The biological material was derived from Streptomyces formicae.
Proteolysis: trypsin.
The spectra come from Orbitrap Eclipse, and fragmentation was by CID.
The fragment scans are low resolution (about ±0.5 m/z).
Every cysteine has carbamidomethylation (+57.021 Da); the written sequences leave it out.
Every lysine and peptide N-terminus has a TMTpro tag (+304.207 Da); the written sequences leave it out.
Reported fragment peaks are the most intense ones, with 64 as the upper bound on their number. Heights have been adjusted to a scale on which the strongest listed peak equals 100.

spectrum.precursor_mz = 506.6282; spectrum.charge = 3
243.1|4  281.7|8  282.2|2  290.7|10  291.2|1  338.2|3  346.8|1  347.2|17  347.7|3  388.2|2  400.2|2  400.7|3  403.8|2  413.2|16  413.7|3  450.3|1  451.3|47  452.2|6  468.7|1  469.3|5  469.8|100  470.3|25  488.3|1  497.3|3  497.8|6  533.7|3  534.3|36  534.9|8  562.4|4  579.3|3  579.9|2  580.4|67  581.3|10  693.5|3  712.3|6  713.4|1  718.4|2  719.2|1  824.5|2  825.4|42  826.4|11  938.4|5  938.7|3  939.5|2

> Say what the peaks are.
451.3: y1 +K
580.4: y2 +E
290.7: y2++
693.5: y3 +L
347.2: y3++
403.8: y4++ +L
712.3: b3 +YDE
825.4: b4 +L
413.2: b4++
938.4: b5 +L
469.8: b5++
534.3: b6++ +E
562.4: y2-H2O
281.7: y2-H2O++
452.2: y1 isotope
581.3: y2 isotope
713.4: b3 isotope
826.4: b4 isotope

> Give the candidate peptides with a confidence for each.
YDELLEK
How sure: secure

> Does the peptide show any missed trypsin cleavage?
The peptide contains none.

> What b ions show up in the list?
b3, b4, b5 and b6.

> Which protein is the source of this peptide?
Large ribosomal subunit protein uL13 (rplM, A0A291QEI3), residues 89 to 95.